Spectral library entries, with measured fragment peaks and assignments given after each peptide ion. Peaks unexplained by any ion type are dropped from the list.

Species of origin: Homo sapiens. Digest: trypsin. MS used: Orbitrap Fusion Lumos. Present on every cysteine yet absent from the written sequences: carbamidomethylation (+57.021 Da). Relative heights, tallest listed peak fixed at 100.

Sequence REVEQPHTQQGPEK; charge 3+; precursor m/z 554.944
(101.0708,11) [imm(Q)] / (110.0714,100) [imm(H)]
(129.1022,66) [y1-H2O] / (130.0858,21) [y1-NH3]
(147.1124,33) [y1] / (286.1529,16) [b2]
(430.2287,20) [y4] / (511.2587,24) [y9++]
(548.9406,68) [prec-H2O+++] / (549.2704,83) [prec-NH3+++]
(575.2811,27) [y10++] / (642.3221,61) [b5]
(645.8151,37) [b11++] / (686.3370,13) [y6]
(689.3295,35) [y12++] / (787.3972,33) [y7]
(858.4326,20) [b7-H2O]
How sure: 0.99

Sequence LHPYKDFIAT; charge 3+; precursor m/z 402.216
(102.0554,15) [y1-H2O] / (110.0717,25) [imm(H)]
(120.0661,59) [y1] / (120.0808,19) [imm(F)]
(136.0764,5) [imm(Y)] / (173.0927,18) [y2-H2O]
(191.1026,7) [y2] / (223.1564,26) [a2]
(233.1284,9) [int. PY-CO] / (235.1061,3) [int. DF-CO]
(251.1510,100) [b2] / (261.1231,6) [int. PY]
(263.1028,6) [int. DF] / (292.1662,3) [int. YK]
(376.1880,3) [int. DFI] / (389.2199,7) [int. PYK]
(468.7454,3) [y8-H2O++] / (639.3487,3) [b5]
(651.3174,10) [int. PYKDF] / (764.3931,7) [int. PYKDFI]
(901.4552,3) [b7]
How sure: 0.98

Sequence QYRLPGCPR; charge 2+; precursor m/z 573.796
(101.0706,13) [a1] / (112.0869,6) [imm(R-NH3)]
(136.0752,17) [imm(Y)] / (175.1186,15) [y1]
(255.1466,34) [y2-NH3] / (264.1345,7) [a2]
(272.1728,10) [y2] / (275.1019,8) [b2-NH3]
(293.6425,10) [y5++] / (431.2046,7) [b3-NH3]
(448.2294,10) [b3] / (509.7650,10) [y8++]
(544.2807,10) [b4-NH3] / (561.3185,7) [b4]
(564.7919,100) [prec-H2O++] / (586.2792,56) [y5]
(699.3605,21) [y6] / (838.4307,8) [y7-NH3]
(858.3978,9) [b7-NH3] / (875.4191,16) [b7]
How sure: 0.98

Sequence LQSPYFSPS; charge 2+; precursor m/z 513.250
(101.0713,2) [imm(Q)] / (120.0813,14) [imm(F)]
(136.0762,9) [imm(Y)] / (185.0927,16) [y2-H2O]
(198.0890,2) [int. QS-H2O] / (203.1032,100) [y2]
(216.0991,3) [int. QS] / (217.0989,2) [int. FS-H2O]
(225.1240,4) [b2-NH3] / (233.1292,6) [int. PY-CO]
(235.1095,3) [int. FS] / (242.1509,11) [b2]
(261.1248,13) [int. PY] / (272.1259,5) [y3-H2O]
(290.1362,16) [y3] / (311.1402,2) [int. YF]
(311.1766,2) [b3-H2O] / (329.1837,7) [b3]
(330.1468,3) [int. SPY-H2O] / (348.1567,7) [int. SPY]
(408.1941,8) [int. PYF] / (419.1956,3) [y4-H2O]
(495.2242,10) [int. SPYF] / (504.2522,2) [prec-H2O++]
(582.2620,3) [y5-H2O] / (589.3087,3) [b5]
(718.3619,2) [b6-H2O] / (736.3752,3) [b6]
(805.3958,3) [b7-H2O] / (823.4068,3) [b7]
How sure: 0.98